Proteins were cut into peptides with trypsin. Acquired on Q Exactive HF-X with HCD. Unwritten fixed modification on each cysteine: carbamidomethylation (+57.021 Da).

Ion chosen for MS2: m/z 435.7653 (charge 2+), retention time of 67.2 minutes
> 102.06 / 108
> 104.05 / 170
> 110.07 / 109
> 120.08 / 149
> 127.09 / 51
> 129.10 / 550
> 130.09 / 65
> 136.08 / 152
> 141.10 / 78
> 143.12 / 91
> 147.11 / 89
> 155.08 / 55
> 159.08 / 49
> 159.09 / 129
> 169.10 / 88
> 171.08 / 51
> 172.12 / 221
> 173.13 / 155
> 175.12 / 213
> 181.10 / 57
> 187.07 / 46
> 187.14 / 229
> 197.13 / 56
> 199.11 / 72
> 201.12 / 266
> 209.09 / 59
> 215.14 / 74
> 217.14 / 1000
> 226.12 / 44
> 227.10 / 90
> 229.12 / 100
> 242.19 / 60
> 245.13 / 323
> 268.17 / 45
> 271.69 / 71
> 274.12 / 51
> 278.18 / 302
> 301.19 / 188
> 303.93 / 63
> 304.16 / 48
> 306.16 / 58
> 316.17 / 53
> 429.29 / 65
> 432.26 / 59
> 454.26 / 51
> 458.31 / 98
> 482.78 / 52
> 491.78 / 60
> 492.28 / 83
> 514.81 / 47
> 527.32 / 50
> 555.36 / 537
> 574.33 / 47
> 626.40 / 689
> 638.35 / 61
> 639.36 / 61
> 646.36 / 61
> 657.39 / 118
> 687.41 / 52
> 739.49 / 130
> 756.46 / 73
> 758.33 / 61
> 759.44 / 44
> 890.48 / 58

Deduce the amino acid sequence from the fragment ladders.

The 2+ precursor at m/z 435.7653 corresponds to a neutral mass of 869.516 Da.

y ions in order from the C-terminus, measured from water plus a proton (19.018):
y1 175.12: +156.10 = R
y(n) 458.31: +283.19 = a gap (residues unknown)
y(n) 555.36: +97.05 = P
y(n) 626.40: +71.04 = A
y(n) 739.49: +113.09 = L/I
Remainder from the last y ion to MH+: 131.03 = M

We read the b series from the N-terminus, starting from a proton (1.007):
b2 245.13: +244.12 = a gap consistent with F + P, or L/I + M
b3 316.17: +71.04 = A

So far the sequence reads MLAP[gap 283.19]R, with masses in place of the unread parts. Any L could be I.

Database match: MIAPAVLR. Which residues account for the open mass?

283.19: AVL, 283.190 by calculation
Whole peptide: calculated 869.516 Da, measured 869.516.

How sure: 99%
Peak labels: a(2) (217.14) | y(6) (626.40) | y(5) (555.36) | b(2) (245.13) | y(5)^2 (278.18) | y(1) (175.12) | imm(M) (104.05) | y(7) (739.49) | y(4) (458.31) | internal-AP (169.10) | internal-AP-28 (141.10) | b(3) (316.17) | internal-PAV (268.17)